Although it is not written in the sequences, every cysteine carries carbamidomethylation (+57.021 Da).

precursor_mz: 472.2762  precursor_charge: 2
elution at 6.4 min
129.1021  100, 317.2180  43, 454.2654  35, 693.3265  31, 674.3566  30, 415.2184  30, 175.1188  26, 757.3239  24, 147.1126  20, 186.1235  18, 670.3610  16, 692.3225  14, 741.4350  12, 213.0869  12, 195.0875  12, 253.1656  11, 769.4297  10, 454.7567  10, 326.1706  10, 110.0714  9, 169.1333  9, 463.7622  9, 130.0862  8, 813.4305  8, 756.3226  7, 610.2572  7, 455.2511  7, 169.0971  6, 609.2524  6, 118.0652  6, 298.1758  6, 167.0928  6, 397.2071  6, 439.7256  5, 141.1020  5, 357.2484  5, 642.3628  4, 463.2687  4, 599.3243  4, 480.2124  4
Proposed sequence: LRGSANAVR
Reliability: confident
Error: +2.0 ppm
Explained intensity: 23%
Backbone bonds with an ion: 4 of 8
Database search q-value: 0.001
Species: Homo sapiens
Precursor neutral mass: 942.538 Da
Fragment assignments:
y1 175.1188
b2-NH3 253.1656
prec-H2O²⁺ 463.2687
prec-NH3²⁺ 463.7622
b6 599.3243
a7 642.3628
b7 670.3610
y7 674.3566
a8 741.4350
b8 769.4297
y8-NH3 813.4305

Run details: Organism: Homo sapiens. Conditions of this sample: material: right atrium biopsy; clinical group: mitral valve regurgitation; fraction: 5. Proteins were subjected to digestion with trypsin. Which instrument and fragmentation? Q Exactive and HCD.